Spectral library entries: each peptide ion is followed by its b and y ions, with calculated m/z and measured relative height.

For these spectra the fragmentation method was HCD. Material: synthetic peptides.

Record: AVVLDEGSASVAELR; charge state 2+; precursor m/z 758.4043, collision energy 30
171.113	81	b2
175.119	18	y1
270.181	100	b3
288.203	21	y2
383.265	7	b4
417.246	8	y3
488.283	20	y4
498.292	6	b5
587.351	10	y5
627.335	6	b6
673.352	3	y13++
674.383	25	y6
684.356	3	b7
745.420	25	y7
771.388	4	b8
832.452	21	y8
889.474	68	y9
1018.516	35	y10
1133.543	68	y11
1228.606	3	b13
1246.627	36	y12
1345.696	8	y13

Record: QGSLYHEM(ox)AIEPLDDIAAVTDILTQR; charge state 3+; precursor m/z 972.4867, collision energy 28
175.119	7	y1
303.178	6	y2
404.225	27	y3
517.224	6	b9++
517.309	19	y4
573.766	6	b10++
630.393	19	y5
638.287	15	b11++
686.814	9	b12++
743.356	6	b13++
745.420	30	y6
800.869	7	b14++
820.946	25	y15++
846.468	100	y7
858.383	61	b15++
914.925	37	b16++
945.536	57	y8
950.443	47	b17++
985.962	33	b18++
1016.573	74	y9
1033.441	7	b9
1035.496	14	b19++
1087.611	99	y10
1143.533	8	b21++
1146.525	23	b10
1200.695	12	y11
1275.567	52	b11
1315.722	10	y12
1430.749	12	y13
1640.885	9	y15

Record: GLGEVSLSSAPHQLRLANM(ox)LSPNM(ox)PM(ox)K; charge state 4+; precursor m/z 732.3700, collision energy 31
147.113	8	y1
171.113	100	b2
228.134	59	b3
294.148	12	y2
357.177	51	b4
375.170	7	y6++
391.201	43	y3
456.245	14	b5
538.236	4	y4
543.277	2	b6
555.282	3	y14+++
643.655	4	y16+++
676.006	15	y17+++
688.862	2	b14++
699.685	3	y18+++
749.332	24	y6
757.706	23	y20+++
775.878	4	y13++
795.401	13	y21+++
797.081	3	b23+++
824.412	40	y22+++
830.425	7	b9
832.420	7	y14++
857.434	23	y23+++
896.449	7	y15++
900.449	4	y24+++
901.463	7	b10
919.456	16	y25+++
964.979	3	y16++
998.515	3	b11
1013.505	39	y17++
1049.024	7	y18++
1092.540	9	y19++
1136.056	16	y20++
1192.598	4	y21++
1236.114	5	y22++

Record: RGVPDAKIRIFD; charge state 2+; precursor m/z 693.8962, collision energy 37
134.045	19	y1
281.113	17	y2
410.251	13	b4
497.301	35	b9++
525.278	100	b5
537.801	17	y9++
627.378	28	b11++
862.515	70	y7
1074.594	15	y9

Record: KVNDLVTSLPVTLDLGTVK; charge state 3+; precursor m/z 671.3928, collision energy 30
147.113	6	y1
228.171	3	b2
246.181	3	y2
335.200	3	b6++
347.229	4	y3
385.724	2	b7++
404.250	10	y4
423.750	2	y8++
429.240	6	b8++
457.241	4	b4
485.782	2	b9++
517.334	21	y5
521.811	90	y10++
534.308	3	b10++
570.325	12	b5
578.353	4	y11++
632.361	27	y6
634.366	3	b12++
669.393	15	b6
672.393	26	y13++
745.445	20	y7
770.441	7	b7
846.493	78	y8
857.473	30	b8
945.562	22	y9
970.557	29	b9
1042.614	100	y10
1155.698	1	y11
1166.678	2	b11
1242.730	2	y12

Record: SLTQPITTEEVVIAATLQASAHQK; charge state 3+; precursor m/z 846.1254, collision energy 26
147.113	1	y1
201.123	20	b2
275.171	2	y2
302.171	8	b3
430.230	5	b4
441.743	1	y8++
483.267	2	y4
492.267	1	y9++
527.282	1	b5
527.786	1	y10++
563.304	1	y11++
570.299	3	y5
619.846	1	y12++
640.366	1	b6
641.337	5	y6
669.380	1	y13++
718.915	1	y14++
741.414	1	b7
769.395	5	y7
783.436	1	y15++
847.957	3	y16++
882.479	4	y8
898.481	5	y17++
949.005	13	y18++
983.527	7	y9
1005.547	5	y19++
1054.073	92	y20++
1054.564	100	y10
1100.547	1	b10
1118.103	4	y21++
1125.601	12	y11
1168.626	4	y22++
1238.685	7	y12
1337.754	5	y13
1436.822	1	y14
1565.865	1	y15
1694.907	1	y16
1795.955	1	y17

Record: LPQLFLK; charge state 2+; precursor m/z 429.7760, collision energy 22
147.113	6	y1
211.144	5	b2
324.708	3	y5++
339.203	3	b3
373.234	100	y6++
407.265	2	y3
520.349	3	y4
599.355	4	b5
648.408	15	y5
745.461	30	y6

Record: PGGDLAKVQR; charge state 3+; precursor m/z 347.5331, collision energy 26
155.081	3	b2
175.119	8	y1
201.627	2	y3++
212.103	3	b3
265.674	10	y4++
301.193	6	y5++
303.178	16	y2
320.177	1	b7++
327.130	26	b4
357.735	18	y6++
369.711	1	b8++
402.246	49	y3
415.248	4	y7++
440.214	13	b5
443.759	12	y8++
472.270	100	y9++
511.251	5	b6
530.341	30	y4
601.378	21	y5
639.346	2	b7
714.462	2	y6
829.489	1	y7